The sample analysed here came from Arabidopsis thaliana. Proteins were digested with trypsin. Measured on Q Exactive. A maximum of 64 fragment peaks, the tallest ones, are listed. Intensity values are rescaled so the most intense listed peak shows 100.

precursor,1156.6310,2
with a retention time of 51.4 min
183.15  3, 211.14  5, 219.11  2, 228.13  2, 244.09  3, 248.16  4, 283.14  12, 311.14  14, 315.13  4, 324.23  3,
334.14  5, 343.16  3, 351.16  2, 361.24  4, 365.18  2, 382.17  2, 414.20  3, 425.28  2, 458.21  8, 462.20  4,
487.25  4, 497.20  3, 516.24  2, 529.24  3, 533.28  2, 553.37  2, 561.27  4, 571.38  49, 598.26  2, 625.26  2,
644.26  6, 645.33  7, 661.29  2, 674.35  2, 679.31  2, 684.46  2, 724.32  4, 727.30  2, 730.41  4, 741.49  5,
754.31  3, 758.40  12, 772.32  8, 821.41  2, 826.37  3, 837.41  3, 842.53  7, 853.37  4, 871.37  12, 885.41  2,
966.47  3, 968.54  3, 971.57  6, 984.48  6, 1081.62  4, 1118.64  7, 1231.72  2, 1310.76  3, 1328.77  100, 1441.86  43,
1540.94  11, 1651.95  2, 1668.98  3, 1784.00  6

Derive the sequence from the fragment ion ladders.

The 2+ precursor ion, m/z 1156.6310, has neutral mass 2311.247 Da.

y series, read from the C-terminus, beginning at water plus a proton (19.018):
y2 248.16: +229.14 = a gap that may be K + T (this step gives no order)
y3 361.24: +113.08 = L/I
y5 571.38: +210.14 = a gap that may be L/I + P (this step gives no order)
y6 684.46: +113.08 = L/I
y7 741.49: +57.03 = G
y8 842.53: +101.04 = T
y9 971.57: +129.04 = E
y10 1118.64: +147.07 = F
y11 1231.72: +113.08 = L/I
y12 1328.77: +97.05 = P
y13 1441.86: +113.09 = L/I
y14 1540.94: +99.08 = V
Spacing between the final y ion and MH+: 771.31 = residues left unassigned

b series from the N-terminal end, starting value H+ (1.007):
b2 311.14: +310.13 = a gap that may be F + Y (this step gives no order)
b3 458.21: +147.07 = F
b4 529.24: +71.03 = A
b5 644.26: +115.02 = D
b6 772.32: +128.06 = Q
b8 984.48: +212.16 = a gap that may be L/I + V (this step gives no order)

Putting the steps together: [310.13 Da]FADQVLPLFETGL[210.14 Da]L[229.14 Da]. This is not a full sequence. L stands for leucine or isoleucine, which have the same mass.

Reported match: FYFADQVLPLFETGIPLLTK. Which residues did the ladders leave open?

Gap 310.13 -> FY (310.132)
Gap 210.14 -> PL (210.137)
Gap 229.14 -> TK (229.143)
The peptide's calculated mass is 2311.250 Da.

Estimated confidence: almost certain, 99%
Labelled peaks: 183.15 (int LP-CO), 211.14 (int LP), 219.11 (int FA), 228.13 (int QV), 244.09 (int DQ), 248.16 (y(2)), 283.14 (a(2)), 311.14 (b(2)), 315.13 (int ADQ), 324.23 (int LPL), 334.14 (int FAD), 343.16 (int DQV), 361.24 (y(3)), 382.17 (int YFA), 414.20 (int ADQV), 425.28 (int PLLT), 458.21 (b(3)), 462.20 (int FADQ), 487.25 (int PLFE), 497.20 (int YFAD), 529.24 (b(4)), 553.37 (y(5)-H2O), 571.38 (y(5)), 644.26 (b(5)), 684.46 (y(6)), 741.49 (y(7)), 754.31 (b(6)-H2O), 772.32 (b(6)), 842.53 (y(8)), 966.47 (b(8)-H2O), 971.57 (y(9)), 984.48 (b(8)), 1118.64 (y(10)), 1231.72 (y(11)), 1310.76 (y(12)-H2O), 1328.77 (y(12)), 1441.86 (y(13)), 1540.94 (y(14)), 1651.95 (y(15)-NH3), 1668.98 (y(15)), 1784.00 (y(16))